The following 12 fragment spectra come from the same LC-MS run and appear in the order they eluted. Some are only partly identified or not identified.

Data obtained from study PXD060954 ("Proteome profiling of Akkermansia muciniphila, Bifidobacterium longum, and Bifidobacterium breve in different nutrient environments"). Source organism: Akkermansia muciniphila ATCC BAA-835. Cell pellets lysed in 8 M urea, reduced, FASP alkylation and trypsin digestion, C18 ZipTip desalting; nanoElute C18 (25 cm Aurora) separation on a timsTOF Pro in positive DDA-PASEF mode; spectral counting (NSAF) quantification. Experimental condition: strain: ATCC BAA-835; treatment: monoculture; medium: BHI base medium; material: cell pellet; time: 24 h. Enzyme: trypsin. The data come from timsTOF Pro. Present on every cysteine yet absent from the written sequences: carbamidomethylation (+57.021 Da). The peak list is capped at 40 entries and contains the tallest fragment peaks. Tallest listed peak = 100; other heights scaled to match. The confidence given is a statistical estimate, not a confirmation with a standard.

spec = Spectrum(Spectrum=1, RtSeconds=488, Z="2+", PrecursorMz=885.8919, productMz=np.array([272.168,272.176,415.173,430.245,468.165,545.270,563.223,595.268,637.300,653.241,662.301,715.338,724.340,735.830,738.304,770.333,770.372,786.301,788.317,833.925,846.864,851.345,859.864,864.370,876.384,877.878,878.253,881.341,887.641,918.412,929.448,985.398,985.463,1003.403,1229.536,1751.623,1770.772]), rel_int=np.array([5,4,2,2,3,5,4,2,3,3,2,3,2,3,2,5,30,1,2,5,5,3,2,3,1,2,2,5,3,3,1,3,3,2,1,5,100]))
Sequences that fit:
1. WNNNQEGGTPQN[Deamidated]SAPR (85%)
2. anything else (15%)
Interpreted peaks: 272.17 -> y2, 430.25 -> y4, 545.27 -> y5, 770.37 -> y7, 985.46 -> y10, 735.83 -> y14++, 415.17 -> b3, 786.30 -> b6, 1770.77 -> p

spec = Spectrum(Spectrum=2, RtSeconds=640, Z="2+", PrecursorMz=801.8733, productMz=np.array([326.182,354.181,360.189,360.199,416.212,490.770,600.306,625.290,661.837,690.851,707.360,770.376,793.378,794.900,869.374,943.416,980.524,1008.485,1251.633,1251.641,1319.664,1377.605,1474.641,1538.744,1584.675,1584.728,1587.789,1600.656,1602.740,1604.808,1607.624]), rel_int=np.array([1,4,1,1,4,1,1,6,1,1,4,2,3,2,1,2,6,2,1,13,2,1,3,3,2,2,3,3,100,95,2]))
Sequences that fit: unidentified

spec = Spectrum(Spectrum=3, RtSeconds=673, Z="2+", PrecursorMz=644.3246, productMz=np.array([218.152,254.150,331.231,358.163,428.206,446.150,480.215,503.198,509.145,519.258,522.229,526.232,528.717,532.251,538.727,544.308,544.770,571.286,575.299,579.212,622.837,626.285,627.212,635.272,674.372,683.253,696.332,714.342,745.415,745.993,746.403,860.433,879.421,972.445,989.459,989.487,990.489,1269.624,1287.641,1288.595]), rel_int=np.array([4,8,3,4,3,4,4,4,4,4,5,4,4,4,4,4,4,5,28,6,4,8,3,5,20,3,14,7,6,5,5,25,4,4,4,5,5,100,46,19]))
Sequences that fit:
1. QAVEDAVN[Deamidated]EIAK (95%)
Interpreted peaks: 218.15 -> y2, 331.23 -> y3, 575.30 -> y5, 674.37 -> y6, 745.42 -> y7, 860.43 -> y8, 989.49 -> y9, 544.77 -> y10++, 428.21 -> b4, 972.45 -> y9-NH3, 571.29 -> y11-H2O++, 696.33 -> b7-NH3, 1287.64 -> p, 358.16 -> N[Deamidated]EI internal, 990.49 -> y9 13C

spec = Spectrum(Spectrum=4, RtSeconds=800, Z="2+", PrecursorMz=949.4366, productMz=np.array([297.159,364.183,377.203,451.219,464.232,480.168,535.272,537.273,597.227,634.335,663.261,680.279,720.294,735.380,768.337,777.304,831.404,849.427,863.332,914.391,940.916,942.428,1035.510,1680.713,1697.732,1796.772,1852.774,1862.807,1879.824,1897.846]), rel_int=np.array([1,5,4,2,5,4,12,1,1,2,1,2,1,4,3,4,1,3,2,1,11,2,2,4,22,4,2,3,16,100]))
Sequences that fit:
1. TVYSNDGGS[Dehydrated]WNTVASTEK (85%)
2. anything else (15%)
Interpreted peaks: 377.20 -> y3, 464.23 -> y4, 535.27 -> y5, 634.34 -> y6, 735.38 -> y7, 849.43 -> y8, 1035.51 -> y9, 1697.73 -> y16, 1796.77 -> y17, 364.18 -> b3, 451.22 -> b4, 680.28 -> b6, 863.33 -> b9, 831.40 -> y8-H2O, 1680.71 -> y16-NH3, 663.26 -> b6-NH3, 720.29 -> b7-NH3, 777.30 -> b8-NH3, 940.92 -> p-NH3++, 1897.85 -> p, 480.17 -> YSND internal

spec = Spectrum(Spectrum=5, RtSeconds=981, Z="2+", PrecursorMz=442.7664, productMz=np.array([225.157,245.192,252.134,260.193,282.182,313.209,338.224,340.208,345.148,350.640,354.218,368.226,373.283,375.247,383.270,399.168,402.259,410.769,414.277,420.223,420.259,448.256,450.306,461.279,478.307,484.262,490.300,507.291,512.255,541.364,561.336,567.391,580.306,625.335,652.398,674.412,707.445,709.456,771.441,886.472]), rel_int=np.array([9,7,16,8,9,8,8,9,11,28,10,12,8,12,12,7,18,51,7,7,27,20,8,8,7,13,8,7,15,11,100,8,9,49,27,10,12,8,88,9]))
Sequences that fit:
1. LM[Oxidation]T[Dehydrated]PALLK (85%)
2. anything else (15%)
Interpreted peaks: 260.19 -> y2, 373.28 -> y3, 541.36 -> y5, 771.44 -> y7, 512.26 -> b5, 625.34 -> b6, 707.45 -> y7-CH4SO, 448.26 -> b5-CH4SO, 561.34 -> b6-CH4SO, 410.77 -> p-CH4SO++, 252.13 -> T[Dehydrated]PA internal, 282.18 -> PAL internal, 399.17 -> M[Oxidation]T[Dehydrated]PA internal

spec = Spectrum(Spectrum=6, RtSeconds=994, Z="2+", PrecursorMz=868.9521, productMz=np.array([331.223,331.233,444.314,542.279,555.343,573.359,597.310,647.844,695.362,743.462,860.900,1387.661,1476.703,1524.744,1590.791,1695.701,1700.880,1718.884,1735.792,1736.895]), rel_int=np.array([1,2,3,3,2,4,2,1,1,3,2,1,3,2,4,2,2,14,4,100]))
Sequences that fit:
1. VLDDVKDNAAVEIAIK with an aluminium ion in place of three protons (+23.958 Da) (unlocalised) (90%)
Interpreted peaks: 331.23 -> y3, 444.31 -> y4, 573.36 -> y5, 743.46 -> y7, 647.84 -> y12++, 1524.74 -> y14, 542.28 -> b5, 1590.79 -> b15, 555.34 -> y5-H2O, 1736.90 -> p

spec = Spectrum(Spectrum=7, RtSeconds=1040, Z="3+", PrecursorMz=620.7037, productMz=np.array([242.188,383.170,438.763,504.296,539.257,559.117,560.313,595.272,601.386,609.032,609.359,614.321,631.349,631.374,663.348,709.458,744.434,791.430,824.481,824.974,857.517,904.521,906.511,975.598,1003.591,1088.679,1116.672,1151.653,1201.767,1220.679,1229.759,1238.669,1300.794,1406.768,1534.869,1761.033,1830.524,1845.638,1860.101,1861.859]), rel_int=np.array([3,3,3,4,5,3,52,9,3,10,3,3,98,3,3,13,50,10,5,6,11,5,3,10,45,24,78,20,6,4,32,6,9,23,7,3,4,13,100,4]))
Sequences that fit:
1. VLLKPASPGT[Dehydrated]GLIAGNTIR (85%)
2. anything else (15%)
Interpreted peaks: 560.31 -> y5, 631.35 -> y6, 744.43 -> y7, 857.52 -> y8, 1151.65 -> y12, 1406.77 -> y15, 1534.87 -> y16, 824.48 -> y17++, 1761.03 -> y18, 709.46 -> b7, 1003.59 -> b11, 1116.67 -> b12, 1229.76 -> b13, 1300.79 -> b14, 614.32 -> y6-NH3, 1220.68 -> y13-H2O, 975.60 -> a11, 1088.68 -> a12, 1201.77 -> a13, 1860.10 -> p, 242.19 -> LK internal

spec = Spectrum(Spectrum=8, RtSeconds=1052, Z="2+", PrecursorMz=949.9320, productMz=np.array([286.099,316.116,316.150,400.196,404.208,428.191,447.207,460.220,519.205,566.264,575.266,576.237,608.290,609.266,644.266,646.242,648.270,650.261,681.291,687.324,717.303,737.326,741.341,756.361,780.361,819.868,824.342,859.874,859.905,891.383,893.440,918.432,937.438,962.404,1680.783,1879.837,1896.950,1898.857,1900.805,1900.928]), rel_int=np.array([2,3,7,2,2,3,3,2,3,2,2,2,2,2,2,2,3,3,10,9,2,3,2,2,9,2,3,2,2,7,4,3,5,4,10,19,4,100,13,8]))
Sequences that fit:
1. W[Dioxidation]NLYQSIAGM[Oxidation]GADKPAE (90%)
Interpreted peaks: 316.15 -> y3, 687.32 -> y7, 891.38 -> y9, 609.27 -> b4, 737.33 -> b5, 824.34 -> b6, 937.44 -> b7, 1680.78 -> b15, 428.19 -> b3-H2O, 1898.86 -> p

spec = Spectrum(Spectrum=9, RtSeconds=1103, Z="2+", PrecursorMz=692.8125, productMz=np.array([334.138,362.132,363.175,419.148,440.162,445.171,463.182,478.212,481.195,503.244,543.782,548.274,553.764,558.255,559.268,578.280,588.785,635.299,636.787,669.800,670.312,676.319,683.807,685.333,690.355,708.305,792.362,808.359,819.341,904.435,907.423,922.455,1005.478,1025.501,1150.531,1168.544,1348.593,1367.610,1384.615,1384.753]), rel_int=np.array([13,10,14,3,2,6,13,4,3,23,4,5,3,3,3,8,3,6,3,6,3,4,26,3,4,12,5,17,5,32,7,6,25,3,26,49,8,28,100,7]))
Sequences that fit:
1. DTYT[Dehydrated]LTMVDGMR (80%)
2. DTYTLT[Dehydrated]MVDGMR (5%)
3. anything else (15%)
Interpreted peaks (first sequence): 363.18 -> y3, 478.21 -> y4, 708.31 -> y6, 922.46 -> y8, 1005.48 -> y9, 503.24 -> y9++, 1168.54 -> y10, 635.30 -> y11++, 463.18 -> b4, 808.36 -> b7, 907.42 -> b8, 559.27 -> y5-H2O, 904.44 -> y8-H2O, 1150.53 -> y10-H2O, 362.13 -> b3-H2O, 445.17 -> b4-H2O, 558.26 -> b5-H2O, 683.81 -> p-H2O++, 1384.62 -> p

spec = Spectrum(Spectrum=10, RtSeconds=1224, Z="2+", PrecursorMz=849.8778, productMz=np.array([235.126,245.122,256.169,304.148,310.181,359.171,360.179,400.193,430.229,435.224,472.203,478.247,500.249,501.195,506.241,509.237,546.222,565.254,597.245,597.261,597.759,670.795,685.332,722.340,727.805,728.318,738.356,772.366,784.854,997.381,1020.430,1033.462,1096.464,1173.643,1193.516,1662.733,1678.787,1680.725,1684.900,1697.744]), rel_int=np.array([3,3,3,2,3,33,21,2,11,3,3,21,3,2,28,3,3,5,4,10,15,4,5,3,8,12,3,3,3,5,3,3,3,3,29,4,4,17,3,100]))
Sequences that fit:
1. MINFPVSDW[Dioxidation]M[Oxidation]PDAK (40%)
2. anything else (60%)
Interpreted peaks: 430.23 -> y4, 997.38 -> y8, 1096.46 -> y9, 1193.52 -> y10, 597.26 -> y10++, 670.80 -> y11++, 727.81 -> y12++, 359.17 -> b3, 506.24 -> b4, 685.33 -> b6-NH3, 772.37 -> b7-NH3, 478.25 -> a4

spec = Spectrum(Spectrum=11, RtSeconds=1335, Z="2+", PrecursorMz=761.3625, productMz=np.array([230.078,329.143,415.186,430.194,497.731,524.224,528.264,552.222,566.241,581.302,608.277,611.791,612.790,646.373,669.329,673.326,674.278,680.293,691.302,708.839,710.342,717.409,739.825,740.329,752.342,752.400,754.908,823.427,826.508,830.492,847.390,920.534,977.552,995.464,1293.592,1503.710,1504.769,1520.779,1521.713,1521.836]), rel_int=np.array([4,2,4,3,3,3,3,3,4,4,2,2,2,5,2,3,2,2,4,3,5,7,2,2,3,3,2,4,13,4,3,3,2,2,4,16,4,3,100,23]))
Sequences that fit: not identified

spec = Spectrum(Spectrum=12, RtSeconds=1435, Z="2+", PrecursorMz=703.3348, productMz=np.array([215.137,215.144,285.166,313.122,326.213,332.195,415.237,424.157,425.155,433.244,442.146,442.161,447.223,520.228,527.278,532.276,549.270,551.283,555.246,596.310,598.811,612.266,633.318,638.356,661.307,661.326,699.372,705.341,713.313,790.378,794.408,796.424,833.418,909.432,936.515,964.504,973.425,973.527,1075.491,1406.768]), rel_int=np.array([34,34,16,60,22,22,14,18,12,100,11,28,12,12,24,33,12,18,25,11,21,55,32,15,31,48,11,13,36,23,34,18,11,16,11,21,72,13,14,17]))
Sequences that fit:
1. AFITPYTGIEFM[Oxidation] (99%)
Interpreted peaks: 313.12 -> y2, 442.16 -> y3, 555.25 -> y4, 612.27 -> y5, 713.31 -> y6, 973.43 -> y8, 332.20 -> b3, 433.24 -> b4, 794.41 -> b7, 964.50 -> b9, 424.16 -> y3-H2O, 909.43 -> y8-CH4SO, 415.24 -> b4-H2O, 833.42 -> b8-H2O, 936.52 -> a9, 215.14 -> IT internal, 447.22 -> GIEF internal, 532.28 -> PYTGI internal